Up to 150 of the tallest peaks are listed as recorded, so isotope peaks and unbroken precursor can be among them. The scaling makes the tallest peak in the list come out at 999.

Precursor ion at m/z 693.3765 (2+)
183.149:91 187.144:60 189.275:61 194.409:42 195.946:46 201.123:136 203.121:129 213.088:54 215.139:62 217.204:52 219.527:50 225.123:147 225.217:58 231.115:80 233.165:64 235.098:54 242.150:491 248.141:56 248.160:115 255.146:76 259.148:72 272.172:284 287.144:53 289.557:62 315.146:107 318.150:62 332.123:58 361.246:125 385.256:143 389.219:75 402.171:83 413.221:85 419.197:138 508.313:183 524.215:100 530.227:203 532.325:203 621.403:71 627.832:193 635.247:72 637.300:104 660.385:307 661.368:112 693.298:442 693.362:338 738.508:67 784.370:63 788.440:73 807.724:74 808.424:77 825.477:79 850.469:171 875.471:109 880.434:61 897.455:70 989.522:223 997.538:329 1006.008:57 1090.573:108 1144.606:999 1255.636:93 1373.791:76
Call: IQFFNDIFLTK - 99%
Modifications: none | Elemental formula: C68H100N14O17 | Calculated monoisotopic mass: 1384.7391 Da | Precursor error: -0.5 ppm | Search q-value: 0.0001 | Species: Saccharomyces cerevisiae | Measured neutral mass: 1384.738 Da
Peak labels: 225.123: b(2)-NH3; 242.150: b(2); 248.160: y(2); 361.246: y(3); 389.219: b(3); 508.313: y(4); 524.215: internal FFND; 621.403: y(5); 627.832: y(10)-H2O²⁺; 850.469: y(7); 997.538: y(8); 1144.606: y(9); 1255.636: y(10)-NH3

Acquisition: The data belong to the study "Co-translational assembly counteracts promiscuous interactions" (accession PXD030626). Source organism: Saccharomyces cerevisiae. Protease: trypsin. MS/MS acquired on Orbitrap Fusion Lumos. Fragment m/z values are singly charged equivalents where a charge could be assigned, and as recorded otherwise.